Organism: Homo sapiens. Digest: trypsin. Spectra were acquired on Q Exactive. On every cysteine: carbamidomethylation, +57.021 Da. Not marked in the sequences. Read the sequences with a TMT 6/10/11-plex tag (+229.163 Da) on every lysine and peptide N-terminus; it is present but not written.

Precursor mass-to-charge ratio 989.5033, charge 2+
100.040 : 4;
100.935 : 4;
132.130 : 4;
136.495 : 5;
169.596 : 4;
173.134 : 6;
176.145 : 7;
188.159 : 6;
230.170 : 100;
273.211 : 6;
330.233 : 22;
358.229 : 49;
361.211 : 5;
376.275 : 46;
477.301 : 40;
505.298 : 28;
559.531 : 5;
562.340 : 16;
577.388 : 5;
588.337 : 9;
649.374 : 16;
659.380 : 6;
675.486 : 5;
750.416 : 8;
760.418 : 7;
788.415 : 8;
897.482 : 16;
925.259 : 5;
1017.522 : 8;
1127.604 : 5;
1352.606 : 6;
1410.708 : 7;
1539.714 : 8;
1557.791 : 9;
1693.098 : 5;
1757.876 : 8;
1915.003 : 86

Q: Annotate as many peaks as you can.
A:
376.275 y1
562.340 y3
649.374 y4
750.416 y5
897.482 y6
358.229 b1
505.298 b2
588.337 b3-CH4SO
788.415 b5-CH4SO
1017.522 b7-CH4SO
330.233 a1
477.301 a2
230.170 whole tag

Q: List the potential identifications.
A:
* QFM(ox)AETQFTSGEK (confidence 99%)

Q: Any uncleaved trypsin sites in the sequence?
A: Missed cleavages: none.